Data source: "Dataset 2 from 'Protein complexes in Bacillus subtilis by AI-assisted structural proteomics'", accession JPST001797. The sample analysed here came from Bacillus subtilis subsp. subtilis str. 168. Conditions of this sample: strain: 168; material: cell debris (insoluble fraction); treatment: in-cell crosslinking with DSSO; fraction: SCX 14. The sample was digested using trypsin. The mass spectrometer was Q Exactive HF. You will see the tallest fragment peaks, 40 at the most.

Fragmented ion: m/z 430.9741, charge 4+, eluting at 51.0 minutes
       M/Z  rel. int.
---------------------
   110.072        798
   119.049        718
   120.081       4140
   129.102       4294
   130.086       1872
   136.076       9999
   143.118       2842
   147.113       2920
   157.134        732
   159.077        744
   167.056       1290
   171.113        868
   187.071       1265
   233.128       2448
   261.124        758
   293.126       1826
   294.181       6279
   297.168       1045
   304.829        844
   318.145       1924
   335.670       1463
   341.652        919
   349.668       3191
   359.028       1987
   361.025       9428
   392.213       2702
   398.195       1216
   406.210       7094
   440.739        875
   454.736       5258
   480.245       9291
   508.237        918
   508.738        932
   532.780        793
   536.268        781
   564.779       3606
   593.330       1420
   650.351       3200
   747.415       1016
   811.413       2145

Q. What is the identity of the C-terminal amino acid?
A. Residue: lysine (K).

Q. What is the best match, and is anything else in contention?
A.
#1 KGDHM[Oxidation]LLPYGLGEFK: 99%

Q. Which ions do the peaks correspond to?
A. 147.113 is y_1, 294.181 is y_2, 480.245 is y_4, 593.330 is y_5, 297.168 is y_5++, 650.351 is y_6, 293.126 is b_5++, 349.668 is b_6++, 811.413 is b_7, 406.210 is b_7++, 454.736 is b_8++, 536.268 is b_9++, 564.779 is b_10++, 129.102 is y_1-H2O, 130.086 is y_1-NH3, 747.415 is b_7-CH4SO, 143.118 is int. GL-CO, 159.077 is int. GE-CO, 171.113 is int. GL, 187.071 is int. GE, 233.128 is int. PY-CO, 261.124 is int. PY, 318.145 is int. PYG, 110.072 is Imm-H, 120.081 is Imm-F, 136.076 is Imm-Y